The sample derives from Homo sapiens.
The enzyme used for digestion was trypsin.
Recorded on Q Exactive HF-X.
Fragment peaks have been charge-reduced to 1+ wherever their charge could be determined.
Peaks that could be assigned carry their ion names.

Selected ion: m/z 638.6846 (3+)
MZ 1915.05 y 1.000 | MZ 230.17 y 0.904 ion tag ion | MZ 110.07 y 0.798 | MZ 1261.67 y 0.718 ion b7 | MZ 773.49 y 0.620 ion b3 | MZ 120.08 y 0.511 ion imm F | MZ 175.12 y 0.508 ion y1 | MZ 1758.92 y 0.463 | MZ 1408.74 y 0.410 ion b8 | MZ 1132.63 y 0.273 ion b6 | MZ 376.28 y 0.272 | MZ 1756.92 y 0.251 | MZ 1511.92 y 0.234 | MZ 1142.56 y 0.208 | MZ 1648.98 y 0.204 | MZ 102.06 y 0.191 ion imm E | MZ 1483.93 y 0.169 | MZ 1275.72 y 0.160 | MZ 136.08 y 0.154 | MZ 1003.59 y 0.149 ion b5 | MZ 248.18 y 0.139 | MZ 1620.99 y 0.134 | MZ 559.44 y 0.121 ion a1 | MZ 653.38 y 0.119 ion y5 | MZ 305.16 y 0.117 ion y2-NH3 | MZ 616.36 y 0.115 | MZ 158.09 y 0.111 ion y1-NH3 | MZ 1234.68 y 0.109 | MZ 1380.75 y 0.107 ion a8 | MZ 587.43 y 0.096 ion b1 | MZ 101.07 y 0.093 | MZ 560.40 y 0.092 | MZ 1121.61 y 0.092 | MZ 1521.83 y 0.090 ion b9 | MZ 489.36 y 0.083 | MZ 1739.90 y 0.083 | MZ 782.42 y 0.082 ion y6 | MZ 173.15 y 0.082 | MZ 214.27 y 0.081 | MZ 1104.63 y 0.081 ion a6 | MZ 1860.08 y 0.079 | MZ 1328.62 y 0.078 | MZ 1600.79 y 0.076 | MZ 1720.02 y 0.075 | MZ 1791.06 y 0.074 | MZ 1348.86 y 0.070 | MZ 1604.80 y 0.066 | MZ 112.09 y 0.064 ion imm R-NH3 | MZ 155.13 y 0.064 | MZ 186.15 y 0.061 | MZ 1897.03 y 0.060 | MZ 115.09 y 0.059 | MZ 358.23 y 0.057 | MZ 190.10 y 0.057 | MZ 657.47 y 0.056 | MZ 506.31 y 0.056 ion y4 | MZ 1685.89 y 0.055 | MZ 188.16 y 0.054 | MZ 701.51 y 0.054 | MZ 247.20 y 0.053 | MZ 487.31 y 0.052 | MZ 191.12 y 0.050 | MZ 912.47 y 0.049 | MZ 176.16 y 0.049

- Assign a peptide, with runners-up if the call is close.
  (+229.16)-K(+229.16)ADTEEEFLAFR
Match confidence: almost certain, 99%

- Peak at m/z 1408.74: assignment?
  m/z 1408.74 corresponds to b8, i.e. the first 8 residues (KADTEEEF), charge 1+.